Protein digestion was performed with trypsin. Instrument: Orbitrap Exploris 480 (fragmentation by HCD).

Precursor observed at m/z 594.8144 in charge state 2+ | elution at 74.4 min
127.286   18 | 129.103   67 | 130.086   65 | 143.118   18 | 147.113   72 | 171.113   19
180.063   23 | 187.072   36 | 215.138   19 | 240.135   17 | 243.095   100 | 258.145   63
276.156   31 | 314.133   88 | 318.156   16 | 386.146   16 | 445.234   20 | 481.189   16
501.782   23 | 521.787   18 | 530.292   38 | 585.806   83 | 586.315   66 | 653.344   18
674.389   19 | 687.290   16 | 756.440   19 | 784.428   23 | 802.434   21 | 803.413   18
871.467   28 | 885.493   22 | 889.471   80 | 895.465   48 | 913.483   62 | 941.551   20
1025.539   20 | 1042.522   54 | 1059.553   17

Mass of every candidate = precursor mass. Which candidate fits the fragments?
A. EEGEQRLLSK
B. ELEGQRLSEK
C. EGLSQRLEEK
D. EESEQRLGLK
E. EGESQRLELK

C, sequence EGLSQRLEEK. Looking at matched b and y ions, we get 3 for A, 5 for B, 12 for C, 3 for D and 5 for E.

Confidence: high, 99%
Marked peaks: 585.806 -> precursor-H2O^2, 889.471 -> y7, 147.113 -> y1, 129.103 -> y1-H2O, 130.086 -> y1-NH3, 258.145 -> y2-H2O, 913.483 -> b8, 1042.522 -> b9, 895.465 -> b8-H2O, 530.292 -> y9^2, 187.072 -> b2, 276.156 -> y2, 871.467 -> y7-H2O, 501.782 -> y8^2, 784.428 -> b7, 802.434 -> y6, 445.234 -> y7^2, 756.440 -> a7, 674.389 -> y5, 171.113 -> internal GL, 521.787 -> y9-NH3^2, 653.344 -> b6-H2O, 143.118 -> internal GL-CO